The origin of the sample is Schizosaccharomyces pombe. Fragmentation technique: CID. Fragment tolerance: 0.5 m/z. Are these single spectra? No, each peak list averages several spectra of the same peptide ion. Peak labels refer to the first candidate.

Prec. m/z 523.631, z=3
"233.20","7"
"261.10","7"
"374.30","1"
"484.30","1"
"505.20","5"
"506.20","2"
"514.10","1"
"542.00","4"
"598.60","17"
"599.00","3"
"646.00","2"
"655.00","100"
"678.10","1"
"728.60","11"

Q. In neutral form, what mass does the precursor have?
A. A neutral mass of 1567.871 Da follows from (m/z − 1.00728) × 3.

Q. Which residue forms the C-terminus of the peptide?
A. R = arginine.

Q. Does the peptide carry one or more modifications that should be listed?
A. Negative.

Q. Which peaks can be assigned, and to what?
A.
  542.00 y9^2
  598.60 y10^2 +L
  655.00 y11^2 +I
  728.60 y12^2 +F
  261.10 b2 +IF
  646.00 y11-18^2
  233.20 a2

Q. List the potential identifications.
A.
1) IFILDQLATIEHR, very high, 99%

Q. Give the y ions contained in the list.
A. y9, y10, y11 and y12.